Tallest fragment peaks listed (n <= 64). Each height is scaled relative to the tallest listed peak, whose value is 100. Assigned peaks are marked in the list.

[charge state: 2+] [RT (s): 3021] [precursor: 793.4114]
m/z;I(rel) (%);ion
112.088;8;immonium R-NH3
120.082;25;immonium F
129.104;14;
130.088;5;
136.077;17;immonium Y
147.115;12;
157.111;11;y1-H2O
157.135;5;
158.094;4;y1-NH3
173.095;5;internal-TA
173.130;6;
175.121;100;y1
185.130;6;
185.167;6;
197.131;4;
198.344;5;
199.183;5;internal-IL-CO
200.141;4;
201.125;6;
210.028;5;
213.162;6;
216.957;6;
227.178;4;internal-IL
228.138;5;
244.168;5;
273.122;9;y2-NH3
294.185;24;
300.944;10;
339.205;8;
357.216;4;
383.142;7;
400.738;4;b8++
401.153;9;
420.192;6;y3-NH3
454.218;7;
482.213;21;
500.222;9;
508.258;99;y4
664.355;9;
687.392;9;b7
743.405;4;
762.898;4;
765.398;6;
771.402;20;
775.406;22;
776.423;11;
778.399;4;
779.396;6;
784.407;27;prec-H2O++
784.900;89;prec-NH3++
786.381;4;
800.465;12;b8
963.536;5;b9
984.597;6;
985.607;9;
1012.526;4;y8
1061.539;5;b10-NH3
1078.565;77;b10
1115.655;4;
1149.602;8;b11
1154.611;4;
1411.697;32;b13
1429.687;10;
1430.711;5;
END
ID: RGTASTILYDAFDR
Est. probability: 99%
Monoisotopic mass: 1584.7896 Da; Error: +11.7 ppm; Protein: Small ribosomal subunit protein uS7 (rpsG, A0AB35G099); Location: 36-49; Species: Leuconostoc gelidum; Order not shown by the fragments: R1-T6, F12-D13

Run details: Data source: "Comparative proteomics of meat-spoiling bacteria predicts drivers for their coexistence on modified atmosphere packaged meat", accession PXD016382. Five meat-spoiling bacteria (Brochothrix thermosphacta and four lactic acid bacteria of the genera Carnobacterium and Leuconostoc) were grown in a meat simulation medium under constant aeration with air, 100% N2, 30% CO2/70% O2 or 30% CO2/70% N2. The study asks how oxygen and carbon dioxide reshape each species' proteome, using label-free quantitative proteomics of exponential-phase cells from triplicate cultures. Conditions of this sample: material: bacterial cells; medium: meat simulation medium; time: exponential growth phase. The proteins were cleaved with trypsin. Instrument: Q Exactive HF-X; fragmentation: HCD.